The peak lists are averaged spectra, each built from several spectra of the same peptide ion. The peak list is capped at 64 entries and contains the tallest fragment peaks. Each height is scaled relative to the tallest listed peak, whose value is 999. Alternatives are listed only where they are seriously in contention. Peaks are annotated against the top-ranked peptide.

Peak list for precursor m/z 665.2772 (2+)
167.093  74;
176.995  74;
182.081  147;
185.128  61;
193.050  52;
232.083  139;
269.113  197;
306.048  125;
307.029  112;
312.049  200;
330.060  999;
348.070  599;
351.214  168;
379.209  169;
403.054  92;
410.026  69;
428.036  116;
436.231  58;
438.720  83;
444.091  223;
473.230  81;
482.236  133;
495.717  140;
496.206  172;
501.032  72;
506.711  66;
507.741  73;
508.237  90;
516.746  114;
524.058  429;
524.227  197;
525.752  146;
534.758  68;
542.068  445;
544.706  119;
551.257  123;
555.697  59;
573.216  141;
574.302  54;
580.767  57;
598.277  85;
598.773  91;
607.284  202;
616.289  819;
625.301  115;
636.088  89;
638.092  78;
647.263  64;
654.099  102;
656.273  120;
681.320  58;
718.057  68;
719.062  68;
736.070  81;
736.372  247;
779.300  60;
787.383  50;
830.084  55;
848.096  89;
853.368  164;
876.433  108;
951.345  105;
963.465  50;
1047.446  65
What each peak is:
- 616.29: p-H3PO4^2+
- 736.37: b8
- 269.11: y2
- 524.23: y11-H3PO4^2+
- 496.21: y5-H3PO4
- 379.21: b4
- 351.21: a4
- 853.37: y9-H3PO4
- 182.08: y1
- 525.75: b12-H3PO4^2+
- 573.22: y11^2+
- 495.72: y10-H3PO4^2+
- 482.24: b11-H3PO4^2+
- 551.26: b6
- 656.27: p-H2O^2+
- 544.71: y10^2+
- 876.43: b10-H3PO4
- 951.35: y9
- 438.72: b10-H3PO4^2+
- 1047.45: y11-H3PO4
- 185.13: b2
- 779.30: y7
- 436.23: b5
- 681.32: y7-H3PO4
- 580.77: y12-H3PO4^2+
- 963.47: b11-H3PO4
Candidate peptides: {"ALGHGDGKS[Phospho]ASSY": "75%", "ALGHGDGKSAS[Phospho]SY": "20%"}
The peaks do not settle the modification site.
Source protein: Deoxyribose-phosphate aldolase (deoC, P0A6L0); Position in protein: 247-259; Protein's organism: Escherichia coli

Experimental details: The sample analysed here came from Escherichia coli. The experiment used HCD for fragmentation.